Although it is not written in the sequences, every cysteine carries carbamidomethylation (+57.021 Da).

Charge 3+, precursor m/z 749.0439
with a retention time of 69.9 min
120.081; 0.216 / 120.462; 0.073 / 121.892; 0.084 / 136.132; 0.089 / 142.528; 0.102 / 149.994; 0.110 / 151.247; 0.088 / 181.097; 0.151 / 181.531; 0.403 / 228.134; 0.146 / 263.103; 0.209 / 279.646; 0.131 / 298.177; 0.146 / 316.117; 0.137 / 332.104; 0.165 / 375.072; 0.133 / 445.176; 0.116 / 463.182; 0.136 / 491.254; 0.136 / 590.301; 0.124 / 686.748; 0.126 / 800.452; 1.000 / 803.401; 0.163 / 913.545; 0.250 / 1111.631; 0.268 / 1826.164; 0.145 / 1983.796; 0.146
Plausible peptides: {"FDAELNICGNPTLPLSIQDK": "90%"}
PTMs: only the fixed ones | Formula: C98H157N25O33S | Error: +0.1 ppm | Cleavages seen: 6 of 19 | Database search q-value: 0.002 | Protein: DNA helicase B (Helb, Q6NVF4) | Location: 656-675 | Taxon: Mus musculus | Observed mass: 2244.110 Da | Order not shown by the fragments: F1-D2, A3-E4, L5-I7, C8-N10, P11-T12, P14-K20
Identified fragments:
  800.452 y7
  1111.631 y10
  913.545 y8
  120.081 immonium F
  263.103 b2
  332.104 int(CGN)
  803.401 b7
  298.177 int(PLS)
  228.134 int(LN)
  463.182 b4
  445.176 b4-H2O

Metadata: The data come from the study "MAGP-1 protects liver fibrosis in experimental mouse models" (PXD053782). Sample: Mus musculus. Digest: trypsin. MS2 spectra: HCD, acquired on LTQ Orbitrap Elite.